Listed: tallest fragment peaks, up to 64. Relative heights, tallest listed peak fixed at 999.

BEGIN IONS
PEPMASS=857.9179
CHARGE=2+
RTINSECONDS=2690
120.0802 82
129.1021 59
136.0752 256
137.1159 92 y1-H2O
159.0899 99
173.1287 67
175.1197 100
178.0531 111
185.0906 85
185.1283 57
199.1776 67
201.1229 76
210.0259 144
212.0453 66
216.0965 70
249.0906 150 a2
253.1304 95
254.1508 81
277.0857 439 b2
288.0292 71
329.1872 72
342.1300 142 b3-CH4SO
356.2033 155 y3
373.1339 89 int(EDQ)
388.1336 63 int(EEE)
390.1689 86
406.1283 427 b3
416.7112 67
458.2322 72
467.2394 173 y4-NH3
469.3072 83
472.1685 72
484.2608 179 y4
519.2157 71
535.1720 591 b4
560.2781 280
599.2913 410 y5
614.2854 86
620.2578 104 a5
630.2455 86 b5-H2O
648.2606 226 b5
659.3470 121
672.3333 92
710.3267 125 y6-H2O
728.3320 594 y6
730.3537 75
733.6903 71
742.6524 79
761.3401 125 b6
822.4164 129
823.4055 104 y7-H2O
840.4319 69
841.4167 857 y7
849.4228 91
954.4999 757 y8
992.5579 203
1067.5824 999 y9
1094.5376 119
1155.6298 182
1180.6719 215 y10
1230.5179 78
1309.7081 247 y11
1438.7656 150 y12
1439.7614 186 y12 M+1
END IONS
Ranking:
1. M(+15.99)EEEILLLEDQNSK(+8.01) (firm, 99%)
PTMs: oxidation on M1 and a heavy SILAC label on K14
Calculated mass: 1713.8222 Da
Intensity explained: 67%
Backbone bonds with an ion: 10 of 13
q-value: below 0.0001
From protein: Myosin-10 (MYH10, P35580)
Precursor neutral mass: 1713.821 Da

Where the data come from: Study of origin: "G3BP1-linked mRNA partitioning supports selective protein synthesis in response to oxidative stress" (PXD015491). Organism of origin: Homo sapiens. Proteins were subjected to digestion with trypsin. Fragmentation was carried out by HCD, with Orbitrap Fusion Lumos as the instrument.